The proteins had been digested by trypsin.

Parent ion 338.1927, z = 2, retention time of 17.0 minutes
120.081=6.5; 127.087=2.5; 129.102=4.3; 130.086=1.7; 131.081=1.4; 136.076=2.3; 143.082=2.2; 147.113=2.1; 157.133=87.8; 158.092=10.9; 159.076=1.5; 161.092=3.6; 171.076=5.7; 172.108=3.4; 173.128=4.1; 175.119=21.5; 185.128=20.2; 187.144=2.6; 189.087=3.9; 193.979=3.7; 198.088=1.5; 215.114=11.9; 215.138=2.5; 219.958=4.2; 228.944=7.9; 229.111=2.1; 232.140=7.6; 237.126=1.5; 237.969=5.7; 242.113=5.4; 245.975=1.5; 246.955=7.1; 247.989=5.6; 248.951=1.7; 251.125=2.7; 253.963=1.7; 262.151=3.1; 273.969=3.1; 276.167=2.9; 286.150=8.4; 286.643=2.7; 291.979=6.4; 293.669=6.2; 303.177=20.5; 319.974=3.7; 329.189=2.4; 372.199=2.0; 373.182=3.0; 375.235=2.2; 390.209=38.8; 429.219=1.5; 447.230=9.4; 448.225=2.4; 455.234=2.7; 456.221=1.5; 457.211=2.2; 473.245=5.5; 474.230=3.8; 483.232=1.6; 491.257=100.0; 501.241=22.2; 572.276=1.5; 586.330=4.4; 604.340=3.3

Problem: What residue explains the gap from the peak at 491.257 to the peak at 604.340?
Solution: A gap of 113.083 fits leucine or isoleucine (L/I), residue mass 113.084.

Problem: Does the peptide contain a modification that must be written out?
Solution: No, nothing to report.

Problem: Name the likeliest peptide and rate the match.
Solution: ALTSAGR (confident)

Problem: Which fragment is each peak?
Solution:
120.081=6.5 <?>; 127.087=2.5 <?>; 129.102=4.3 <?>; 130.086=1.7 <?>; 131.081=1.4 <SA-CO internal>; 136.076=2.3 <?>; 143.082=2.2 <?>; 147.113=2.1 <?>; 157.133=87.8 <a2+>; 158.092=10.9 <y1-NH3+>; 159.076=1.5 <SA internal>; 161.092=3.6 <TS-CO internal>; 171.076=5.7 <TS-H2O internal>; 172.108=3.4 <?>; 173.128=4.1 <?>; 175.119=21.5 <y1+>; 185.128=20.2 <b2+>; 187.144=2.6 <LT-CO internal>; 189.087=3.9 <TS internal>; 193.979=3.7 <?>; 198.088=1.5 <?>; 215.114=11.9 <y2-NH3+>; 215.138=2.5 <LT internal>; 219.958=4.2 <?>; 228.944=7.9 <?>; 229.111=2.1 <?>; 232.140=7.6 <y2+>; 237.126=1.5 <y5-H2O++>; 237.969=5.7 <?>; 242.113=5.4 <?>; 245.975=1.5 <?>; 246.955=7.1 <?>; 247.989=5.6 <?>; 248.951=1.7 <?>; 251.125=2.7 <?>; 253.963=1.7 <?>; 262.151=3.1 <?>; 273.969=3.1 <?>; 276.167=2.9 <?>; 286.150=8.4 <y3-NH3+>; 286.643=2.7 <?>; 291.979=6.4 <?>; 293.669=6.2 <y6-H2O++>; 303.177=20.5 <y3+>; 319.974=3.7 <?>; 329.189=2.4 <precursor-H2O++>; 372.199=2.0 <y4-H2O+>; 373.182=3.0 <y4-NH3+>; 375.235=2.2 <?>; 390.209=38.8 <y4+>; 429.219=1.5 <?>; 447.230=9.4 <?>; 448.225=2.4 <?>; 455.234=2.7 <?>; 456.221=1.5 <?>; 457.211=2.2 <?>; 473.245=5.5 <y5-H2O+>; 474.230=3.8 <y5-NH3+>; 483.232=1.6 <?>; 491.257=100.0 <y5+>; 501.241=22.2 <?>; 572.276=1.5 <?>; 586.330=4.4 <y6-H2O+>; 604.340=3.3 <y6+>

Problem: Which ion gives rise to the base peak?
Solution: Identity of m/z 491.257: y5+ - the last 5 residues (TSAGR), charge 1+.

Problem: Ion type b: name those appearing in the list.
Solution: b2.